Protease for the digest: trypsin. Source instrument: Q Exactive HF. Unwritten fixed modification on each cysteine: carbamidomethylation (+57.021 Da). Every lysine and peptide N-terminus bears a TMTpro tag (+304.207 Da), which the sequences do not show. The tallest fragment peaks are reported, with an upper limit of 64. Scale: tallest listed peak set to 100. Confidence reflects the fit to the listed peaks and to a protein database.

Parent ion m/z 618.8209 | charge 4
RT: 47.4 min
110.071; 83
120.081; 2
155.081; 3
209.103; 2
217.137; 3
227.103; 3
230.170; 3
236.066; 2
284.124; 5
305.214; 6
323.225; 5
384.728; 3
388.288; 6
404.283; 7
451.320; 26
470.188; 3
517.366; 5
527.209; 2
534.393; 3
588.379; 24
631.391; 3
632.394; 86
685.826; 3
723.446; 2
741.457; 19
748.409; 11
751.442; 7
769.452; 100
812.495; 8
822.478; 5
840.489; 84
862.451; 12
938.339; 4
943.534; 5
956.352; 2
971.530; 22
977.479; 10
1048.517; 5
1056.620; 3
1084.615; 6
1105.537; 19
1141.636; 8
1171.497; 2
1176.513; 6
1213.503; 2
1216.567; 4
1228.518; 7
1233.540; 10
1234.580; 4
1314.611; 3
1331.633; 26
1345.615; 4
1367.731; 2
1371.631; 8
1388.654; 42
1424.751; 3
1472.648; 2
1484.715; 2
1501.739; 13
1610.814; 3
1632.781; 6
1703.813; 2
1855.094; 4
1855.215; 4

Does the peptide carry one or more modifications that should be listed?
No, there is none to report.

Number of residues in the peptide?
The peptide is 17 residues long.

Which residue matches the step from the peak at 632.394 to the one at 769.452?
The two peaks differ by 137.058; this matches histidine (H), residue mass 137.059.

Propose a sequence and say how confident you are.
VLDHAMIGPEGADNCHK (0.99)

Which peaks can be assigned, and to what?
769.452: b4
632.394: b3
840.489: b5
110.071: immonium H
1388.654: y10
1331.633: y9
451.320: y1
588.379: y2
971.530: b6
1105.537: y7
741.457: a4
1501.739: y11
862.451: y4
748.409: y3
977.479: y5
812.495: a5
1371.631: y10-NH3
1141.636: b8
751.442: b4-H2O
404.283: b1
305.214: whole tag
1084.615: b7
1632.781: y12
1048.517: y6
517.366: b2
943.534: a6
284.124: int. GPE
822.478: b5-H2O
1234.580: y8
1216.567: y8-H2O
155.081: int. GP
1314.611: y9-NH3
470.188: int. PEGAD
227.103: int. PE
1056.620: a7
685.826: y10-H2O(2+)
1424.751: b11
1610.814: b13
209.103: int. HA
1367.731: b10
1703.813: y13
1484.715: y11-NH3

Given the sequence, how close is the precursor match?
Against the calculated m/z of 618.8209, the error is -0.1 ppm.